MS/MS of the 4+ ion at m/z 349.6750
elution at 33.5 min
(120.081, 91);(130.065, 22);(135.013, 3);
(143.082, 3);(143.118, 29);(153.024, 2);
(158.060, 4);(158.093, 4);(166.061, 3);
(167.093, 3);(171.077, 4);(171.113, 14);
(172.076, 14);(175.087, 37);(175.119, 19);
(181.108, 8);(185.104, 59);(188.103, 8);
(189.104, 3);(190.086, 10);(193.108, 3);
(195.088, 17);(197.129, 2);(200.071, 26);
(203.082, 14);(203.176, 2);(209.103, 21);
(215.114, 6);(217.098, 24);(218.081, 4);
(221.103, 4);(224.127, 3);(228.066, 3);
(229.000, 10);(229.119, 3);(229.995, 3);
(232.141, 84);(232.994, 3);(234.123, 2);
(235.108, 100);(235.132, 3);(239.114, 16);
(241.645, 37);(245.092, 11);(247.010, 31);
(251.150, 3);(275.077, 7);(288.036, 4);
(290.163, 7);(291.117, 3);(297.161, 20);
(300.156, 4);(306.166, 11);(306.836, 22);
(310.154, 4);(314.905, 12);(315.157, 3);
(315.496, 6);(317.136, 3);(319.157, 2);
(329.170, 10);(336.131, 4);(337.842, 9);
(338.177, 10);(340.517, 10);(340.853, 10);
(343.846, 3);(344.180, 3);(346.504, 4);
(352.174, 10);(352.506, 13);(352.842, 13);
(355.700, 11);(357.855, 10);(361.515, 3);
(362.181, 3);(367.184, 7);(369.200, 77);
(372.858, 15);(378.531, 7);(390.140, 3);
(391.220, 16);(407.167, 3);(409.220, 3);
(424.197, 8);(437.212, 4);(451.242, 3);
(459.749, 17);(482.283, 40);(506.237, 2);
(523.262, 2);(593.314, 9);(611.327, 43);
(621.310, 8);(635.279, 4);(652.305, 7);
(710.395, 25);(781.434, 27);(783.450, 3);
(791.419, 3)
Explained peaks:
a2	235.108
immonium F	120.081
y2	232.141
y3	369.200
y3^2+	185.104
y5	611.327
y4	482.283
y4^2+	241.645
int(AV-CO)	143.118
y7	781.434
y6	710.395
y8^3+	306.836
int(HA)	209.103
y5-H2O^2+	297.161
y1	175.119
y8^2+	459.749
int(HG)	195.088
y7^2+	391.220
int(TH)	239.114
int(AV)	171.113
y5^2+	306.166
y6^2+	355.700
b2-H2O	245.092
y9^3+ iso1	340.853
y3-NH3	352.174
y9^3+	340.517
y5-H2O	593.314
int(HA-CO)	181.108
int(NTHA)	424.197
y10^3+	378.531
y2-NH3	215.114
int(TH-H2O)	221.103
int(AVE)	300.156
int(HAVE)	437.212
int(THA)	310.154
y1-NH3	158.093
int(VE)	229.119
int(LH)	251.150
int(HG-CO)	167.093
int(THAV)	409.220
Best hit: DFNTHAVELHGR (confidence 99%)
Mods: none
Precursor error: +1.3 ppm
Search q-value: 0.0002
Observed mass: 1394.671 Da

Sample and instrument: The specimen is from Mycobacterium tuberculosis TBR27. Sample details: material: inner membrane domain fraction; medium: Middlebrook 7H9 with OADC. Cleavage enzyme: trypsin. Source instrument: Q Exactive.